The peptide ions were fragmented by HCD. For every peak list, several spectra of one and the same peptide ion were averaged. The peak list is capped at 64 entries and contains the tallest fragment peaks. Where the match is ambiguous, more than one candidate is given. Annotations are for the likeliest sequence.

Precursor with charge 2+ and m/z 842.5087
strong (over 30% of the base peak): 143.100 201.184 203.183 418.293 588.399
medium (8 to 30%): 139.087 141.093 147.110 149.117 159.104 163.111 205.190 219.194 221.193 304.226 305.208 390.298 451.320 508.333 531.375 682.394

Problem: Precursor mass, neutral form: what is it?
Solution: Taking the proton mass 1.00728 off the m/z and then multiplying by 2 gives 1683.003 Da.

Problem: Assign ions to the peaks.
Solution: 305.208 intact tag; 390.298 a1; 418.293 b1; 451.320 y1; 508.333 y2; 531.375 b2; 588.399 b3; 682.394 y4

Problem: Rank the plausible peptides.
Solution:
1. (itraq8)-IIGISVDSSGK(itraq8) - 0.99

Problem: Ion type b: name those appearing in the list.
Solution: b1, b2 and b3.

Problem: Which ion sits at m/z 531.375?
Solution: The ion b2 gives the peak at m/z 531.375; it corresponds to the first 2 residues (II), charge 1+.

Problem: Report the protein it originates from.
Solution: Glycine dehydrogenase (decarboxylating) 1, mitochondrial (GLDP1, Q94B78), residues 368 to 378.

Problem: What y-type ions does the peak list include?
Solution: y1, y2 and y4.